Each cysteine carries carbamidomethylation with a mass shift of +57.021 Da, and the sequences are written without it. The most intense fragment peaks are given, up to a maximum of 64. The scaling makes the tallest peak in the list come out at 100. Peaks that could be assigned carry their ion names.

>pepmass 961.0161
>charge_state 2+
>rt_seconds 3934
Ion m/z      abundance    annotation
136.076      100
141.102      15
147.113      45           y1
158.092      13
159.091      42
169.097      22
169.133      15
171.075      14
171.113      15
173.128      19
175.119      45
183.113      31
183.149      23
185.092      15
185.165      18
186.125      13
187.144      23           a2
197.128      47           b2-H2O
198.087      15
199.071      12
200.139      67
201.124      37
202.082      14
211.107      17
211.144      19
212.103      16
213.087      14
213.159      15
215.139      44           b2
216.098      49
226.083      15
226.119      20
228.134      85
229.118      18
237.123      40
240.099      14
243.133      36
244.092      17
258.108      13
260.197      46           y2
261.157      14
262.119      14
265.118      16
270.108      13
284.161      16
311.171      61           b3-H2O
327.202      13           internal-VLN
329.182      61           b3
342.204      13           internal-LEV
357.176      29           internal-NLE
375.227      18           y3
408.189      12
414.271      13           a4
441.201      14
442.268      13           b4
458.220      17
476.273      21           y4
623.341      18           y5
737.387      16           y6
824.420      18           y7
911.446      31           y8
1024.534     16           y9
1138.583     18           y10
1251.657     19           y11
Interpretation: LTNLEVLNLSSNFTDLK
How sure: very strong
Molecular formula: C85H141N21O29
Error: -1.4 ppm
Backbone bonds with an ion: 14 of 16
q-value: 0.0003

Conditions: enzyme=trypsin. The technique used to fragment the peptides was HCD.